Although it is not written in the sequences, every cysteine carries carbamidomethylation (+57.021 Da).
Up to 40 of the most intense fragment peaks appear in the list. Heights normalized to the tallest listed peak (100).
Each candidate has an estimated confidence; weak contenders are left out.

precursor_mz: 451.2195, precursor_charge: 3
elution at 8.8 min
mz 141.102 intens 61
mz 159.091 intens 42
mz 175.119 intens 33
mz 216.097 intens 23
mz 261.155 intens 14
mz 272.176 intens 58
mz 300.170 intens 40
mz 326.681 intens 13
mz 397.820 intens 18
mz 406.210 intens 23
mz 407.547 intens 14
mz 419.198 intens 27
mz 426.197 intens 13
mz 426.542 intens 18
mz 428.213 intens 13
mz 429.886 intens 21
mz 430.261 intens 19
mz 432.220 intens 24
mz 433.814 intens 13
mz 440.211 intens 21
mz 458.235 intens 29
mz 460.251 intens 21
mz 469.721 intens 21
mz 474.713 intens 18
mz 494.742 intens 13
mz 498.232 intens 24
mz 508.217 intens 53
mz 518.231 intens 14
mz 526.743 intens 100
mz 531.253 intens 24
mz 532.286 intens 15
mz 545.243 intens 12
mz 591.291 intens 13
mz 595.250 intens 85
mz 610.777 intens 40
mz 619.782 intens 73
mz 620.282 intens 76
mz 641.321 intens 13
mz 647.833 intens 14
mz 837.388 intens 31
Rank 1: IWSQK[+114.0429]SGM[+15.9949]ER [near certain]
PTMs: a diglycine remnant of ubiquitin on K5 and oxidation on M8
Calculated mass: 1350.6350 Da
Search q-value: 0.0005
Species: Homo sapiens
Neutral mass: 1350.637 Da
Residues the ladder does not order: S3-Q4, G7-E9
Interpreted peaks:
y(1): 175.119
y(4): 508.217
y(5): 595.250
y(6): 837.388
y(6)²⁺: 419.198
y(8)²⁺: 526.743
y(9)²⁺: 619.782
b(2): 300.170
y(5)-CH4SO: 531.253
y(7)-NH3²⁺: 474.713
y(8)-CH4SO²⁺: 494.742
y(8)-NH3²⁺: 518.231
y(9)-H2O²⁺: 610.777
b(4)-NH3: 498.232
a(2): 272.176
p-CH4SO³⁺: 429.886
int(SQ): 216.097
int(SQK[+114.0429]): 458.235
imm. W: 159.091
y(9)²⁺ 13C: 620.282

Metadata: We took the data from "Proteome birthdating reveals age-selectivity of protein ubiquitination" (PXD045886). Derived from Homo sapiens. Experimental condition: treatment: vehicle (DMSO). Enzymatic digestion was performed using trypsin. These are HCD spectra acquired on Orbitrap Fusion Lumos.